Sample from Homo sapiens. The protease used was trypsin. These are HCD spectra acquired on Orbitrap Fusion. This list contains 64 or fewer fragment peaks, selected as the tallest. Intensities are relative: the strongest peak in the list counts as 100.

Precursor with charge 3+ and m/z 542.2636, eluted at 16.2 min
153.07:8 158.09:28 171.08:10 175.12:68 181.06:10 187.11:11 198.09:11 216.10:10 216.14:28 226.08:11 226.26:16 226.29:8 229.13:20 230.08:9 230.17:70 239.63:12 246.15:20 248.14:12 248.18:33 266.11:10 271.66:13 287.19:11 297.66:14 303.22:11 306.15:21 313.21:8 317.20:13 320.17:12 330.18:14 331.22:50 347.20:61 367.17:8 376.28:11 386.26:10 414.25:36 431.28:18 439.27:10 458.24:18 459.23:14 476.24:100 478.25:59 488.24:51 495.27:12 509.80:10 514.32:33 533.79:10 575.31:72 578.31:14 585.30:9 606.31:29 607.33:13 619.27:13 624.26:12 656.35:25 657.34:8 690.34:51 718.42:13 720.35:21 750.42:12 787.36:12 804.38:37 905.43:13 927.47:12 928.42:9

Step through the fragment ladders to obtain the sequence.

The uncharged mass of the precursor at m/z 542.2636 (3+) is 1623.769 Da.

y series, read from the C-terminus, starting from water plus a proton (19.018):
y1 175.12: +156.10 = R
y2 246.15: +71.03 = A
y3 347.20: +101.05 = T
y4 476.24: +129.04 = E
y5 575.31: +99.07 = V
y6 690.34: +115.03 = D
y7 804.38: +114.04 = N
y8 905.43: +101.05 = T
Final y -> MH+: 719.35 = an unread stretch

Starting from a proton (1.007), the b series reads from the N-terminus:
b1 331.22: +330.21 = T with the terminal +229.16
b2 478.25: +147.03 = M(+15.99)
b3 606.31: +128.06 = Q
b4 720.35: +114.04 = N

Match: [TMT6plex]-TM[Oxidation]QNTNDVETAR, calculated mass 1623.773 Da.

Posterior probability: 99%
Ions assigned: 158.09 is y1-NH3 | 175.12 is y1 | 198.09 is internal-NT-H2O | 216.10 is internal-NT | 229.13 is y2-NH3 | 230.08 is internal-ND | 230.17 is tag ion | 246.15 is y2 | 303.22 is a1 | 330.18 is y3-NH3 | 331.22 is b1 | 347.20 is y3 | 414.25 is b2-CH4SO | 458.24 is y4-H2O | 476.24 is y4 | 478.25 is b2 | 575.31 is y5 | 578.31 is a3 | 606.31 is b3 | 656.35 is b4-CH4SO | 690.34 is y6 | 720.35 is b4 | 787.36 is y7-NH3 | 804.38 is y7 | 905.43 is y8